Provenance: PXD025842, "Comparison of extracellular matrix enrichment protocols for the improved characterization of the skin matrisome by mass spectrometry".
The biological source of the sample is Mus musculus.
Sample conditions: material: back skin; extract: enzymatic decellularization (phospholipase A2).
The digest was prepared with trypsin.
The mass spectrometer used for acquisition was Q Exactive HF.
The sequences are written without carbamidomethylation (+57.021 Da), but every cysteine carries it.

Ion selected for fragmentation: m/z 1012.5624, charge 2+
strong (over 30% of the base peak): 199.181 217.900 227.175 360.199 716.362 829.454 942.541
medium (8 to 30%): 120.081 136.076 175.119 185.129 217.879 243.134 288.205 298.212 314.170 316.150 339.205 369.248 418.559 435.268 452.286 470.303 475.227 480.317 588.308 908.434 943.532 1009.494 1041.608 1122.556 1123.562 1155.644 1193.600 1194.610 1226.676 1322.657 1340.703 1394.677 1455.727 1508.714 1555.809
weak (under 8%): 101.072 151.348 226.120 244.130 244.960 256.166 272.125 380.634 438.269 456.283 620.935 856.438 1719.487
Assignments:
| m/z | ion |
|---|---|
| 101.072 | imm. Q |
| 175.119 | y1 |
| 185.129 | internal LA |
| 199.181 | a2 |
| 226.120 | internal AAT-H2O |
| 227.175 | b2 |
| 244.130 | internal AAT |
| 256.166 | internal LAA |
| 298.212 | b3 |
| 316.150 | internal TVD |
| 360.199 | y3 |
| 369.248 | b4 |
| 452.286 | b5-H2O |
| 470.303 | b5 |
| 475.227 | y4 |
| 588.308 | y5 |
| 716.362 | y6 |
| 829.454 | y7 |
| 942.541 | y8 |
| 1041.608 | y9 |
| 1155.644 | y10 |
| 1226.676 | y11 |
| 1340.703 | y12 |
| 1455.727 | y13 |
Putative peptide: ILAATVDNANVLLQIDNAR
Confidence: 99%
Next best: none
PTMs: none
Molecular formula: C87H150N26O29
Precursor mass error: +2.0 ppm
From protein: Keratin, type I cytoskeletal 14 (Krt14, Q61781)
Residues: 182-200
Organism: Mus musculus
Observed mass: 2023.110 Da